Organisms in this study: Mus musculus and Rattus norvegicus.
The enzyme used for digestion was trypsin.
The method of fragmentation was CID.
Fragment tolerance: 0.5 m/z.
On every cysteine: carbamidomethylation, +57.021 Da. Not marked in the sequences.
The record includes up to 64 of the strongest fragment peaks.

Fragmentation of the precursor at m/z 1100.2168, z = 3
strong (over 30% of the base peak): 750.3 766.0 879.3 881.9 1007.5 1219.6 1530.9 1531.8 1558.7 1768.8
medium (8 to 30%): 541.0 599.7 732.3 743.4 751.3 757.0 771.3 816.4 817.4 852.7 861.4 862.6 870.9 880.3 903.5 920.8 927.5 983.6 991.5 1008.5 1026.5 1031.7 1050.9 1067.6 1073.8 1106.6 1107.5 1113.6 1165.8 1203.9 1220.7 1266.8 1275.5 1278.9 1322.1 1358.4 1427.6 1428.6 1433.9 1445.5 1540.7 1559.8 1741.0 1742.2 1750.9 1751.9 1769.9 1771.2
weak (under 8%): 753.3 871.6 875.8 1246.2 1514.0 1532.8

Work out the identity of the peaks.
750.3 is y8; 879.3 is y9; 1007.5 is y10; 1106.6 is y11; 1219.6 is y12; 1433.9 is y14; 1530.9 is y15; 766.0 is y15++; 1741.0 is y17; 870.9 is y17++; 927.5 is y18++; 1165.8 is y22++; 1278.9 is y24++; 1322.1 is y25++; 881.9 is y25+++; 743.4 is b7; 599.7 is b11++; 1445.5 is b13; 1558.7 is b14; 1768.8 is b16; 1275.5 is b23++; 732.3 is y8-H2O; 861.4 is y9-H2O; 757.0 is y15-H2O++; 1427.6 is b13-H2O; 1540.7 is b14-H2O; 1031.7 is b19-H2O++; 1358.4 is b12 or b25-H2O++; 751.3 is y8 M+1; 862.6 is y9-H2O M+1; 880.3 is y9 M+1; 1008.5 is y10 M+1; 1220.7 is y12 M+1; 1428.6 is b13-H2O M+1; 1531.8 is y15 M+1; 1559.8 is b14 M+1; 1769.9 is b16 M+1

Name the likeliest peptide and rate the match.
* (pyro)-QSNVEDSPEKTCSIPIPTIIVKEPSTSSSGK 99%

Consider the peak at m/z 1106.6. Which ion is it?
The annotation at m/z 1106.6 is y11, which stands for the last 11 residues (VKEPSTSSSGK), charge 1+.

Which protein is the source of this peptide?
SH3 and multiple ankyrin repeat domains protein 2 (Shank2, Q80Z38, Mus musculus), residues 642 to 672 (shared; other genes: 2).

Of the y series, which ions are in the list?
y8, y9, y10, y11, y12, y14, y15, y17, y18, y22, y24 and y25.